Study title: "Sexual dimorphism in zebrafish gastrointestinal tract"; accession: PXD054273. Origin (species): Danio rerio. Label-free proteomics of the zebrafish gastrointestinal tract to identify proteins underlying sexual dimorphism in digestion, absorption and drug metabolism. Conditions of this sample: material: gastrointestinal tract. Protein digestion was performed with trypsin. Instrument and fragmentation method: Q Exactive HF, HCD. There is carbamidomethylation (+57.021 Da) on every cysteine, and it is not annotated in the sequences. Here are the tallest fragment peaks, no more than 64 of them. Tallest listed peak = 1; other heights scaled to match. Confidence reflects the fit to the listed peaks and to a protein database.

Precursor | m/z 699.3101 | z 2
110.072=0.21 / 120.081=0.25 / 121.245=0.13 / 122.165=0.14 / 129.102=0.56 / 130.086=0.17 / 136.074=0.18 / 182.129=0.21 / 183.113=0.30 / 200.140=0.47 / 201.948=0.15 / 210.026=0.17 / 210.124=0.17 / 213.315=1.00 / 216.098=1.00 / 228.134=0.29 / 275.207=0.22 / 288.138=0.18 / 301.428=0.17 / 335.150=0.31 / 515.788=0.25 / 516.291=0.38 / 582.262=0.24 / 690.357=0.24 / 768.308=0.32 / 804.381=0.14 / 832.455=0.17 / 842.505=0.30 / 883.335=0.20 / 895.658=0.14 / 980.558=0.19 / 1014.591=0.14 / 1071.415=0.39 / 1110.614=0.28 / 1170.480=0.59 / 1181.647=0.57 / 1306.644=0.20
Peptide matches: {"QVVSTDFNGDCR": "fairly confident, 90%"}
PTMs: only the fixed ones
Molecular formula: C56H88N18O22S
Calculated mass: 1396.6041 Da
Precursor error: +1.1 ppm
Explained intensity: 27%
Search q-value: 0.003
Precursor neutral mass: 1396.606 Da
Assignments: F immonium at 120.081, a2 at 200.140, b2-H2O at 210.124, b2 at 228.134, y2 at 335.150, y6 at 768.308, y7 at 883.335, y9 at 1071.415, y10 at 1170.480